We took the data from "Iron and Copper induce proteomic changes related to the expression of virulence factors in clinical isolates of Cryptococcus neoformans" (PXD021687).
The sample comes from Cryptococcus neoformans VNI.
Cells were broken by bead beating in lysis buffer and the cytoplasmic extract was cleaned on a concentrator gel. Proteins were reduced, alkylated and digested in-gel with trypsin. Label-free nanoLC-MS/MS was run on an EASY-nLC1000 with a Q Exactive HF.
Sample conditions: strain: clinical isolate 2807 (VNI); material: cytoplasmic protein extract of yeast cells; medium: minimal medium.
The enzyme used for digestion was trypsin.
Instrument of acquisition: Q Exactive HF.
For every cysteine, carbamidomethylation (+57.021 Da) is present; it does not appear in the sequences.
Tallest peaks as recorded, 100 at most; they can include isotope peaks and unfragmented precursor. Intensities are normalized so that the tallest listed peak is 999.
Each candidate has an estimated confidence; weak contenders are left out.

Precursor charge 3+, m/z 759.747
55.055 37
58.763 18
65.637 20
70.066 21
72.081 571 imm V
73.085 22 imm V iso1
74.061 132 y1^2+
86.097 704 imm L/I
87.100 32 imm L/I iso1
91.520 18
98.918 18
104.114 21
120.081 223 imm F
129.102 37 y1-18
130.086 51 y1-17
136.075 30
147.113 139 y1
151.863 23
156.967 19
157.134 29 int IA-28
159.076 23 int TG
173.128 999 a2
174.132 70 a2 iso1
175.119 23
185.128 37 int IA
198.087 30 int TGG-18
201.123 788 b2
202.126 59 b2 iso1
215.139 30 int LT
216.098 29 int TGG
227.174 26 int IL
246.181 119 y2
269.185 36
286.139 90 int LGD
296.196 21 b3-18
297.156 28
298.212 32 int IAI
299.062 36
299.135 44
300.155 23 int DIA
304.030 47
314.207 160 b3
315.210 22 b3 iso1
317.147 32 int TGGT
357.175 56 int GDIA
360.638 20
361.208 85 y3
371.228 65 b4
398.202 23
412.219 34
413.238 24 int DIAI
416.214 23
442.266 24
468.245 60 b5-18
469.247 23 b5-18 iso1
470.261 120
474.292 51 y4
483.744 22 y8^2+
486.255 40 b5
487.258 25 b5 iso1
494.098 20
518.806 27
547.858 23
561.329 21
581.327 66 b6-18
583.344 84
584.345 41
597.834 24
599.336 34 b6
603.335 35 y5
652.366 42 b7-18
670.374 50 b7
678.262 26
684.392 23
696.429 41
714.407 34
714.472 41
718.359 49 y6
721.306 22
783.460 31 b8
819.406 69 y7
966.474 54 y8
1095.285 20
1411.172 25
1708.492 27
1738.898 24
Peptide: SILGDIAILTGGTVFTDELDVK
Confidence: 99%
Cleavages seen: 15 of 21
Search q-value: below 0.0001